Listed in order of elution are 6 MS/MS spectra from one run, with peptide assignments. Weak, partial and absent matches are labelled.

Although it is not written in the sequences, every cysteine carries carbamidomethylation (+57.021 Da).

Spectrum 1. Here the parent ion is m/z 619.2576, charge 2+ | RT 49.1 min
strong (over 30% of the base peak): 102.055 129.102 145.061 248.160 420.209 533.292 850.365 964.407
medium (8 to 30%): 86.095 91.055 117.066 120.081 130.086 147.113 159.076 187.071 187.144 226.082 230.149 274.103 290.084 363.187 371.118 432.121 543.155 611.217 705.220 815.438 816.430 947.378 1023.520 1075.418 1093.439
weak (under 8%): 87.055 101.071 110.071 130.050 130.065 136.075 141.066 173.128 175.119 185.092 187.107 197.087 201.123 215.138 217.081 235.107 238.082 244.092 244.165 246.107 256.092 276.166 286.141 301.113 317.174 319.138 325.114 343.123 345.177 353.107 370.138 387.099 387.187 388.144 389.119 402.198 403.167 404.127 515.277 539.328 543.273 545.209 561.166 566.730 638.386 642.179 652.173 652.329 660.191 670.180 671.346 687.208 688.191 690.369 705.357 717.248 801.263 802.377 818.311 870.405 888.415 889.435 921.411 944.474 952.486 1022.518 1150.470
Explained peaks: no assignments
Candidates, best first: none found

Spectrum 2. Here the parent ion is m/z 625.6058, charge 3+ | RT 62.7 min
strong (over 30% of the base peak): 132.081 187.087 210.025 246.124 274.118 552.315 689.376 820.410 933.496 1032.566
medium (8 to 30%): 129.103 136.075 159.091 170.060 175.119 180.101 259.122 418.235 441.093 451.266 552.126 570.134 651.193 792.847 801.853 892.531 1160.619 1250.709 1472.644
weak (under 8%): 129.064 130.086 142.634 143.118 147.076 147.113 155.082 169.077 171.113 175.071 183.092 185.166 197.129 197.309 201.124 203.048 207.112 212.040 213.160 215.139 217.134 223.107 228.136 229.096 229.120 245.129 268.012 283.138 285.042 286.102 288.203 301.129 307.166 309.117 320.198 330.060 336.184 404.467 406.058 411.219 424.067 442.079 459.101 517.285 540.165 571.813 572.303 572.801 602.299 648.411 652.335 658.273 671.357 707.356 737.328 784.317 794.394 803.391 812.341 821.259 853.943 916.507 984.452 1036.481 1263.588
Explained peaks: no assignments
Candidates, best first: no confident match

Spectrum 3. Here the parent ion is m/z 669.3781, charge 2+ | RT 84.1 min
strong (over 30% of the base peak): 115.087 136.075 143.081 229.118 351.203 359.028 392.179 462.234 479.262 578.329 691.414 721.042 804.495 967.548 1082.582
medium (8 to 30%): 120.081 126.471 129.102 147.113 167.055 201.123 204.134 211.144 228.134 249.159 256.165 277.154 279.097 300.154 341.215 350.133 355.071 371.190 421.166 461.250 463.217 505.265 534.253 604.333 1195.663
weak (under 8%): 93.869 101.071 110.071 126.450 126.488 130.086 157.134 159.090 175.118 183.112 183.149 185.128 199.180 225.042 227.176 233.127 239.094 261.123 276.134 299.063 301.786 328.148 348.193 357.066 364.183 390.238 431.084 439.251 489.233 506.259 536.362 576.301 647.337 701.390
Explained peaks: no assignments
Candidates, best first: unknown

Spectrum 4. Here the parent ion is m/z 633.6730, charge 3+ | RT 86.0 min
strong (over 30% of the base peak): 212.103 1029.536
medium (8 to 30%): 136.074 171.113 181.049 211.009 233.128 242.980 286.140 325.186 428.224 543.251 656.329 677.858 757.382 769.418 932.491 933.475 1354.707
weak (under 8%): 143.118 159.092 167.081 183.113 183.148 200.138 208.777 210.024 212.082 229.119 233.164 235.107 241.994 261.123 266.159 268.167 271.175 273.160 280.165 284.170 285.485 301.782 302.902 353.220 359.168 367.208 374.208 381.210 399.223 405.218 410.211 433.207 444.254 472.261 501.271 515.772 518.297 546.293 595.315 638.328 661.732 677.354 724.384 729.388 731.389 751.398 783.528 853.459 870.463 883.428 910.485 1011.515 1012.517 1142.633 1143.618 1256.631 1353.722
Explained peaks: no assignments
Candidates, best first: unknown

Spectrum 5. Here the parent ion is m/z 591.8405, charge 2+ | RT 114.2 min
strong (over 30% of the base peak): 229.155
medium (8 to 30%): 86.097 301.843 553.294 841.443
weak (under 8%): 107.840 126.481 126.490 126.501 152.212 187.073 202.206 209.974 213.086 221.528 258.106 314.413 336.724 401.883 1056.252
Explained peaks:
229.155	y2 +PI
841.443	b7
86.097	imm(L/I)
Candidates, best first:
1) RDVILEDIPI (confidence 50%)

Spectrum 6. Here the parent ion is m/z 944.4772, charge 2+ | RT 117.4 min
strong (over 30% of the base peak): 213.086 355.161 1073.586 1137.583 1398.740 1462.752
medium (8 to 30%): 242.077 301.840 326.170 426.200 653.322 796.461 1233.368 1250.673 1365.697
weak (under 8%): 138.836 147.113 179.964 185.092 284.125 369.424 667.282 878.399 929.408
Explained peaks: no assignments
Candidates, best first: unassigned

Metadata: This sample is of Sordaria macrospora origin. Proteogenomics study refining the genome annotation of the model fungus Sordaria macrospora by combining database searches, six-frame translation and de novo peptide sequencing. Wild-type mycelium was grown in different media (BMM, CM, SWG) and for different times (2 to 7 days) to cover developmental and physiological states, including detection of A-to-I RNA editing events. Conditions of this sample: strain: R19027 (wild type); genotype: wild type; genome: PRJNA391581; material: mycelium; time: 7 days; medium: BMM liquid medium; method: trypsin digestion, pH 8. Protein cleavage by trypsin.